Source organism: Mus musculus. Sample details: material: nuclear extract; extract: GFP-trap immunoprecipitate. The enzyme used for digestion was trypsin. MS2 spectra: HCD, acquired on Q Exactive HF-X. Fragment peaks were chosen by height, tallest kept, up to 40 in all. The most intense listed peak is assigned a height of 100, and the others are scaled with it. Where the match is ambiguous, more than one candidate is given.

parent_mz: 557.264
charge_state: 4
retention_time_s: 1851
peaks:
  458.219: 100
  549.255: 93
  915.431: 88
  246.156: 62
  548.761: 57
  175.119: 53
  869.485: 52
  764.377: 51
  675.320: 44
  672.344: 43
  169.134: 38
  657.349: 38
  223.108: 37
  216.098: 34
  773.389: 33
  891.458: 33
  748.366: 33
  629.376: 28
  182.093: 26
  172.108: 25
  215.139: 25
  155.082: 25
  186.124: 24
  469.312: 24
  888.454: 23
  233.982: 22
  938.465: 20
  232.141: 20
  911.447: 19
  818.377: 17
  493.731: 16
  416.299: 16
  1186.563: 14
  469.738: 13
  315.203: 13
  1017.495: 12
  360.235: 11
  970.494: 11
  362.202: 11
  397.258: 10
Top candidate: SQNTSYPVYSENTDDKHLK
Confidence: good
Close rivals: none
Mods: none | Elemental formula: C95H144N26O36 | Monoisotopic mass: 2225.0237 Da | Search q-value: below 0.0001 | Protein match: Adenomatous polyposis coli protein (Apc, Q61315) | Protein's organism: Mus musculus | Observed mass: 2225.027 Da
Interpreted peaks: [(397.258, "y3"), (970.494, "y8"), (1186.563, "y10"), (675.320, "y11 2+"), (773.389, "y13 2+"), (216.098, "b2"), (764.377, "y13-H2O 2+")]